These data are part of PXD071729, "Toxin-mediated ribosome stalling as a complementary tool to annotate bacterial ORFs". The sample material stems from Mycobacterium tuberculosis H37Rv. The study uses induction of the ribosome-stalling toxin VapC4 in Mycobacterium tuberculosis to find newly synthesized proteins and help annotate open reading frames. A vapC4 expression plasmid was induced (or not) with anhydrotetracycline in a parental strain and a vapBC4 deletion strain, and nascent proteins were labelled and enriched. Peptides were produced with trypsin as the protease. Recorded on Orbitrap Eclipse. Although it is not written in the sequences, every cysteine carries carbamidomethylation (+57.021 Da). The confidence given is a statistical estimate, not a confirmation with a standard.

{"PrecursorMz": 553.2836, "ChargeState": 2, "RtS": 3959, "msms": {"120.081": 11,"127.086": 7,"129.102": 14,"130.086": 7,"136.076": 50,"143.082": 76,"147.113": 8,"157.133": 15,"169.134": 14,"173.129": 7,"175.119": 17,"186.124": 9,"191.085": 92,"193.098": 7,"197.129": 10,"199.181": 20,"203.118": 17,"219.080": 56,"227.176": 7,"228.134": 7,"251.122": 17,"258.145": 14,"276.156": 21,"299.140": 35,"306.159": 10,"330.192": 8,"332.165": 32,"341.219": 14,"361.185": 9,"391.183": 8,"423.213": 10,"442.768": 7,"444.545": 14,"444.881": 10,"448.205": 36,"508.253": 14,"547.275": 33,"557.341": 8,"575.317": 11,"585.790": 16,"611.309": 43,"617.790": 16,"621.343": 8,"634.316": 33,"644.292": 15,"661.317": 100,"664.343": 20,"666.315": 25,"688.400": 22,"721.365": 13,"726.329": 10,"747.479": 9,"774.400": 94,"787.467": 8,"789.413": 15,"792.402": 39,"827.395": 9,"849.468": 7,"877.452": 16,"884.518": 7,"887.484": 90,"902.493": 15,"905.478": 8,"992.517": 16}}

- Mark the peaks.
  147.113 [y1], 276.156 [y2], 391.183 [y3], 448.205 [y4], 547.275 [y5], 661.317 [y6], 774.400 [y7], 887.484 [y8], 219.080 [b2], 332.165 [b3], 129.102 [y1-H2O], 130.086 [y1-NH3], 258.145 [y2-H2O], 644.292 [y6-NH3], 191.085 [a2], 199.181 [int(LI-CO)], 227.176 [int(LI)], 228.134 [int(IN)], 341.219 [int(LIN)]

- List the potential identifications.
  - SMLINVGDEK (99%)

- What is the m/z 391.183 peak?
  The peak at m/z 391.183 is y3: the last 3 residues (DEK), charge 1+.